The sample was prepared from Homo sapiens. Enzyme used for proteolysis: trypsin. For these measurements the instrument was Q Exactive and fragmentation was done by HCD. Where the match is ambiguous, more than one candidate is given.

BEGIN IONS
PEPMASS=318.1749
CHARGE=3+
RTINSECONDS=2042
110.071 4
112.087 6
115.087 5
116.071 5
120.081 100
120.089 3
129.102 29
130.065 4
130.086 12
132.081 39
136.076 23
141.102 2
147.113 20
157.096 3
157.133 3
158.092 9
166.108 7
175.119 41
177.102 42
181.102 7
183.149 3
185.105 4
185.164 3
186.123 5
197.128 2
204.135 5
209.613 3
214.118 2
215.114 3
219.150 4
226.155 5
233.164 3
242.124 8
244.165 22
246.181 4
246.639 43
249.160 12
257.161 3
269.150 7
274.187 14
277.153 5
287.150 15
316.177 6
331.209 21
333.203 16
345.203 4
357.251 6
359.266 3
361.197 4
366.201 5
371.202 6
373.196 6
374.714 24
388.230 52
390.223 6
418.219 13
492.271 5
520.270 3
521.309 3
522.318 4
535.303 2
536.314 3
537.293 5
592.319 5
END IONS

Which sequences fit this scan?
(cam)-FRGFGGVR
Assignment confidence: fairly high, 90%

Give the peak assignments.
175.119 (y1 +R) | 274.187 (y2 +V) | 331.209 (y3 +G) | 166.108 (y3²⁺) | 388.230 (y4 +G) | 535.303 (y5 +F) | 592.319 (y6 +G) | 374.714 (y7²⁺ +R) | 361.197 (b2 +(cam)-FR) | 181.102 (b2²⁺) | 418.219 (b3 +G) | 209.613 (b3²⁺) | 158.092 (y1-NH3) | 257.161 (y2-NH3) | 371.202 (y4-NH3) | 366.201 (y7-NH3²⁺) | 177.102 (a1) | 333.203 (a2) | 390.223 (a3) | 129.102 (GV-CO internal) | 157.096 (GV internal) | 214.118 (GGV internal) | 112.087 (imm. R-NH3) | 120.081 (imm. F)

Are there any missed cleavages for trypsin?
The missed-cleavage count is 1, with no cut after R2.